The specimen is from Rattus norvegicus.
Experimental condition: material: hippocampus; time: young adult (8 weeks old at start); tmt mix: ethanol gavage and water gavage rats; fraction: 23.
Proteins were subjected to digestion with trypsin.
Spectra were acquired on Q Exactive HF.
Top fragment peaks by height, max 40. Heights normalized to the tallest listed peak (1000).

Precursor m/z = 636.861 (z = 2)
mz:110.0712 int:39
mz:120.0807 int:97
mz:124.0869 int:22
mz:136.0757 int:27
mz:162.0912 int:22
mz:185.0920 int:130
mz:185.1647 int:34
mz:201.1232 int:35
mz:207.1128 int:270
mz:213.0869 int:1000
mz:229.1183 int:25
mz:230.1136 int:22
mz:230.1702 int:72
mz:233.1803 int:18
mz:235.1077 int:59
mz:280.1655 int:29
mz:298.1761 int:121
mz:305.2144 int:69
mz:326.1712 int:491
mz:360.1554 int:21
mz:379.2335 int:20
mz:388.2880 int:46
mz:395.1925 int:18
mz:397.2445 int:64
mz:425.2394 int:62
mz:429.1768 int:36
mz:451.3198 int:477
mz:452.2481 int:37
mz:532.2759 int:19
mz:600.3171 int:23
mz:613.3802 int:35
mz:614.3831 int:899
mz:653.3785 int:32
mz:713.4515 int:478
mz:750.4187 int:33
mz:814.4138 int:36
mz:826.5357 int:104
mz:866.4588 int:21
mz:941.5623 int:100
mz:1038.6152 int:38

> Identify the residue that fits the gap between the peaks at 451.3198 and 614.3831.
gap=163.0633; residue=tyrosine (Y); residue mass=163.0633

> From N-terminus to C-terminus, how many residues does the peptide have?
8 residues.

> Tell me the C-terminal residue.
Lysine, i.e. K.

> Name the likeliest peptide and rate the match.
1. SFPDIVYK(+304.21): 0.99

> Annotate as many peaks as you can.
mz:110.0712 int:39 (unknown)
mz:120.0807 int:97 (imm F)
mz:124.0869 int:22 (unknown)
mz:136.0757 int:27 (imm Y)
mz:162.0912 int:22 (unknown)
mz:185.0920 int:130 (internal PD-CO)
mz:185.1647 int:34 (unknown)
mz:201.1232 int:35 (internal DI-CO)
mz:207.1128 int:270 (a2)
mz:213.0869 int:1000 (internal PD)
mz:229.1183 int:25 (internal DI)
mz:230.1136 int:22 (unknown)
mz:230.1702 int:72 (unknown)
mz:233.1803 int:18 (unknown)
mz:235.1077 int:59 (b2)
mz:280.1655 int:29 (unknown)
mz:298.1761 int:121 (unknown)
mz:305.2144 int:69 (whole tag)
mz:326.1712 int:491 (internal PDI)
mz:360.1554 int:21 (internal FPD)
mz:379.2335 int:20 (unknown)
mz:388.2880 int:46 (unknown)
mz:395.1925 int:18 (unknown)
mz:397.2445 int:64 (unknown)
mz:425.2394 int:62 (internal PDIV)
mz:429.1768 int:36 (b4-H2O)
mz:451.3198 int:477 (y1)
mz:452.2481 int:37 (unknown)
mz:532.2759 int:19 (unknown)
mz:600.3171 int:23 (unknown)
mz:613.3802 int:35 (unknown)
mz:614.3831 int:899 (y2)
mz:653.3785 int:32 (unknown)
mz:713.4515 int:478 (y3)
mz:750.4187 int:33 (unknown)
mz:814.4138 int:36 (unknown)
mz:826.5357 int:104 (y4)
mz:866.4588 int:21 (unknown)
mz:941.5623 int:100 (y5)
mz:1038.6152 int:38 (y6)

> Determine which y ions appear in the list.
y1, y2, y3, y4, y5 and y6.

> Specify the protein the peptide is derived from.
Dihydropyrimidinase-related protein 5 (Dpysl5, Q9JHU0), residues 466 to 473.

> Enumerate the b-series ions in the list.
b2.

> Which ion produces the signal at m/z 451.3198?
Ion y1 is the peak at m/z 451.3198: the last residue (K), charge 1+.